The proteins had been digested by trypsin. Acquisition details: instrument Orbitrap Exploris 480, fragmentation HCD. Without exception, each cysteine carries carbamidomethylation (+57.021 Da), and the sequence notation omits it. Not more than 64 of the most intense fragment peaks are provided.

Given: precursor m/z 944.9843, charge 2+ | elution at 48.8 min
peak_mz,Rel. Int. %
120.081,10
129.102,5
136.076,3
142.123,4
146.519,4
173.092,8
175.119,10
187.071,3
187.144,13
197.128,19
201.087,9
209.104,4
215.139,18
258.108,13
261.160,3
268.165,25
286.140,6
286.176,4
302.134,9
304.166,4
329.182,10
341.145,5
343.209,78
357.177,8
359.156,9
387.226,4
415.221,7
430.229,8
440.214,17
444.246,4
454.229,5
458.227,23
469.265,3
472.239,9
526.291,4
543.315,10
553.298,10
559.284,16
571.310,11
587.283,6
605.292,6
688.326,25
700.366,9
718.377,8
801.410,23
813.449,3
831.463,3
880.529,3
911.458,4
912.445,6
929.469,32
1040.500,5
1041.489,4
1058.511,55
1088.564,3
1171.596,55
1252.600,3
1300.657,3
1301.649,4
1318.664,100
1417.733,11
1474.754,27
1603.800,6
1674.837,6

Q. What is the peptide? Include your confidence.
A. ITAEGVFLEQLETDPAR
Posterior probability: 99%

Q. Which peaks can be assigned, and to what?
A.
y1	175.12
y3	343.21
y5	559.28
y6	688.33
y7	801.41
y8	929.47
y9	1058.51
y10	1171.60
y11	1318.66
y12	1417.73
y13	1474.75
y14	1603.80
y15	1674.84
b2	215.14
b3	286.18
b4	415.22
b5	472.24
b6	571.31
b7	718.38
b8	831.46
b10	1088.56
y8-H2O	911.46
y8-NH3	912.45
y9-H2O	1040.50
y9-NH3	1041.49
y11-H2O	1300.66
y11-NH3	1301.65
b2-H2O	197.13
b3-H2O	268.17
b5-H2O	454.23
b6-H2O	553.30
b7-H2O	700.37
b8-H2O	813.45
a2	187.14
a4	387.23
a5	444.25
a6	543.32
int TA	173.09
int EG	187.07
int AE	201.09
int EQ	258.11
int FL	261.16
int EGV	286.14
int TAE	302.13
int GVF	304.17
int AEGV	357.18
int TAEG	359.16
immonium F	120.08

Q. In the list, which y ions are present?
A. y1, y3, y5, y6, y7, y8, y9, y10, y11, y12, y13, y14 and y15.

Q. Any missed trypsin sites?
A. Count: 0.

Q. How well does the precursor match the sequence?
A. The calculated m/z comes out at 944.9862, for an error of -2.0 ppm.